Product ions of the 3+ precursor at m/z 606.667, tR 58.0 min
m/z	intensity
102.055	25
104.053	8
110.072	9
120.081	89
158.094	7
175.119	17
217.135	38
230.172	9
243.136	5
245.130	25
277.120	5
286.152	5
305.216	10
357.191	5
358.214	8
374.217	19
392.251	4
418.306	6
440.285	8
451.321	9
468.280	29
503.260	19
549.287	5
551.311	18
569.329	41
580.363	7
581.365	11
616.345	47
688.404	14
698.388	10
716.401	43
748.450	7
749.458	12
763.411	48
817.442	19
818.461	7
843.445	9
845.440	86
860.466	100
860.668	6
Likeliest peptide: (+304.21)-YTFEIPFLEAQR, probability 99%
Molecular formula: C80[13C]7H129N17[15N]2O23
Calculated monoisotopic mass: 1816.9684 Da
Explained intensity: 86%
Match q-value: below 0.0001
Protein: Synaptotagmin-17 (Syt17, Q920M7)
Observed mass: 1816.979 Da
Residues the ladder does not order: A10-Q11
What each peak is:
| m/z | ion |
|---|---|
| 102.06 | imm(E) |
| 120.08 | imm(F) |
| 158.09 | y1-NH3 |
| 175.12 | y1 |
| 217.14 | internal PF-CO |
| 243.14 | internal EI |
| 245.13 | internal PF |
| 277.12 | internal FE |
| 286.15 | y2-NH3 |
| 305.22 | intact tag |
| 357.19 | y3-NH3 |
| 358.21 | internal IPF |
| 374.22 | y3 |
| 440.29 | a1 |
| 468.28 | b1 |
| 503.26 | y4 |
| 569.33 | b2 |
| 616.35 | y5 |
| 688.40 | a3 |
| 698.39 | b3-H2O |
| 716.40 | b3 |
| 763.41 | y6 |
| 817.44 | a4 |
| 843.45 | y7-NH3 |
| 845.44 | b4 |
| 860.47 | y7 |

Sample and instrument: Source species: Mus musculus. Recorded for this sample: material: medial prefrontal cortex. Digested with trypsin. The measurements were made on Orbitrap Fusion Lumos.